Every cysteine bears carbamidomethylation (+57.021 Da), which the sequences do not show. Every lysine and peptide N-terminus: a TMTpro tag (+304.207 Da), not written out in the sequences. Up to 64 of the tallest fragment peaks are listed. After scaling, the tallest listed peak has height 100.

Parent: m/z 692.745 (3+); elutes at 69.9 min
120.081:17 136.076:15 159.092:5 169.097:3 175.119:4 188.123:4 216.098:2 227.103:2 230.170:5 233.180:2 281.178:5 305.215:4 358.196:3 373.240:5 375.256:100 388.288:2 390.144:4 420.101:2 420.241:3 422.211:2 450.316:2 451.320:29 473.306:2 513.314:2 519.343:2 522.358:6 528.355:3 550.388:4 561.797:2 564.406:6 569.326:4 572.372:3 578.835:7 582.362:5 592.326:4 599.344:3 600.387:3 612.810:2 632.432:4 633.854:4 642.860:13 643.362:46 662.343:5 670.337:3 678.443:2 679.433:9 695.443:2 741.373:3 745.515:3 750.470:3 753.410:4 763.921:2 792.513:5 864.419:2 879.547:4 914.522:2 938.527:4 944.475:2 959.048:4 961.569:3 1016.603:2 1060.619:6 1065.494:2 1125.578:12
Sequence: TLILEGEHSIEVK (confidence 99%)
Mods: only the fixed ones
Molecular formula: C81[13C]14H160N18[15N]4O28
Calculated monoisotopic mass: 2075.2124 Da
Share of listed intensity explained: 22%
Backbone bonds with an ion: 9 of 12
From protein: Armadillo repeat-containing protein 8 (Armc8, Q9DBR3)
Observed mass: 2075.213 Da
Assignments: y1 +K (451.320) | y2 +V (550.388) | y3 +E (679.433) | y4 +I (792.513) | y5 +S (879.547) | y6 +H (1016.603) | b2 +TL (519.343) | b3 +I (632.432) | b4 +L (745.515) | b7 +EGE (1060.619) | b8²⁺ +H (599.344) | b9²⁺ +S (642.860) | b11²⁺ +IE (763.921) | b9-H2O²⁺ (633.854) | tag ion (305.215)

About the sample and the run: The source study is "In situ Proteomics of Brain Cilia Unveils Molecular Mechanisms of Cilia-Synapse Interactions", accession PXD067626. Sample origin: Mus musculus. Recorded for this sample: extract: streptavidin-enriched biotinylated proteins; fraction: fraction 5. Protein digestion was performed with trypsin. Dissociation method: HCD.